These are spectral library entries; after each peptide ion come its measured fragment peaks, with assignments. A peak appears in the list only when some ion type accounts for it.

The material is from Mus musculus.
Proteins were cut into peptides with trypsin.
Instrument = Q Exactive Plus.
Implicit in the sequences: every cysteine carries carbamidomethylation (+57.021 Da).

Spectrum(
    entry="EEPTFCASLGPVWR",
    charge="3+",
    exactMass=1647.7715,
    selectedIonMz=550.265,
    peaks=[(1192.592, 23, "y10"), (1045.524, 48, "y9"), (922.358, 46, "b8"), (885.493, 125, "y8"), (814.455, 264, "y7"), (727.424, 276, "y6"), (664.275, 53, "int. PTFCAS"), (614.339, 999, "y5"), (597.318, 74, "y5-NH3"), (586.250, 50, "b5-H2O"), (557.319, 470, "y4"), (506.206, 55, "int. PTFC"), (460.266, 124, "y3"), (457.195, 41, "b4"), (439.183, 70, "b4-H2O"), (361.197, 145, "y2"), (346.176, 48, "int. PTF"), (344.171, 84, "y2-NH3"), (308.104, 45, "int. FC"), (307.673, 22, "y5 2+"), (279.163, 150, "y4 2+"), (259.091, 89, "b2"), (254.150, 24, "int. GPV"), (241.081, 117, "b2-H2O"), (231.096, 106, "a2"), (201.123, 40, "int. SL"), (199.107, 74, "int. PT"), (181.097, 89, "int. PT-H2O"), (175.119, 179, "y1"), (173.128, 79, "int. SL-CO"), (171.113, 94, "int. LG"), (159.091, 50, "imm. W"), (158.092, 36, "y1-NH3"), (155.081, 58, "int. GP"), (133.043, 116, "imm. C(cam)"), (127.086, 47, "int. GP-CO"), (120.081, 369, "imm. F")]
)
Est. probability: 0.99

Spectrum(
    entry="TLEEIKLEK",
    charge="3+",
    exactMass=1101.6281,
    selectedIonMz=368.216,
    peaks=[(759.458, 12, "y6"), (517.332, 29, "y4"), (435.751, 47, "y7-H2O 2+"), (389.239, 30, "y3"), (371.228, 27, "y3-H2O"), (276.157, 13, "y2"), (215.138, 72, "b2"), (197.128, 39, "b2-H2O"), (187.144, 185, "a2"), (147.113, 92, "y1"), (130.086, 49, "y1-NH3"), (129.102, 448, "y1-H2O"), (102.055, 30, "imm. E"), (86.097, 999, "imm. L/I"), (84.081, 237, "imm. K-NH3"), (84.045, 91, "imm. E-H2O")]
)
Est. probability: 0.99